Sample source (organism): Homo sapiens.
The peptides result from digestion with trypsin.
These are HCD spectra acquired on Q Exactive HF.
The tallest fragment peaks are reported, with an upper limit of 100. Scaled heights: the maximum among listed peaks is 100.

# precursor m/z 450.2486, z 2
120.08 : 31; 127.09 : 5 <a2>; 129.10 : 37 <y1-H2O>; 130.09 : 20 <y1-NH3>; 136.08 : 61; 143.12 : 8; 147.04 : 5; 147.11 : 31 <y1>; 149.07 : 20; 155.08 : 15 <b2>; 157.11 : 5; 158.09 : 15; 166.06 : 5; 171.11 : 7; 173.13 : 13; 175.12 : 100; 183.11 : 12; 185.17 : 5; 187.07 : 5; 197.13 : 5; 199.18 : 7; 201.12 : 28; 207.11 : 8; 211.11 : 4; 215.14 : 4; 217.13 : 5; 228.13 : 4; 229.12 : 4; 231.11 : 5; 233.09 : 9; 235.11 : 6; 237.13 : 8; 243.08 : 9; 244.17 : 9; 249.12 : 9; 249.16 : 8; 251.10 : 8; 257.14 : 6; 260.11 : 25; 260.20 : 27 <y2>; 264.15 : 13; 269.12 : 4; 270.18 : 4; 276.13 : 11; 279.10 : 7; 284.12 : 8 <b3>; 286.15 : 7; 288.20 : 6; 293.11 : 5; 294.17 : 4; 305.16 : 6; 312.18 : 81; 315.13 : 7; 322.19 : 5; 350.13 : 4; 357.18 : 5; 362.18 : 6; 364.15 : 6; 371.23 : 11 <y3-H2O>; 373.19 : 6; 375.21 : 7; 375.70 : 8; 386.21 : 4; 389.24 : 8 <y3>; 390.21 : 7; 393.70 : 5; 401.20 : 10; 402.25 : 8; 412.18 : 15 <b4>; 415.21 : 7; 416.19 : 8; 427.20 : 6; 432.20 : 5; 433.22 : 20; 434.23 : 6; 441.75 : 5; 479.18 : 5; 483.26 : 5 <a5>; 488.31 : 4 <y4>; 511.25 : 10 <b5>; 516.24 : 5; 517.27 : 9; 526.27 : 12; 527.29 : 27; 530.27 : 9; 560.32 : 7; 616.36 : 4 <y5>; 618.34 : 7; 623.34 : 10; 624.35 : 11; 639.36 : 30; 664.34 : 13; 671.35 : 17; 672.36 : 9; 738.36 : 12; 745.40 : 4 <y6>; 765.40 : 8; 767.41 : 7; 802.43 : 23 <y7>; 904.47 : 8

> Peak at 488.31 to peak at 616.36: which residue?
Subtraction gives 128.05, which matches the residue mass of glutamine (Q) (128.06).

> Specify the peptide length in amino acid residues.
Length: 8 residues.

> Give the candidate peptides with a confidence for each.
PGEQVELK - almost certain, 99%

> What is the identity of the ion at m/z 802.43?
The peak at m/z 802.43 belongs to y7, i.e. the last 7 residues (GEQVELK), charge 1+.

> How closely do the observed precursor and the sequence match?
With a calculated m/z of 450.2453, the error comes to +7.4 ppm.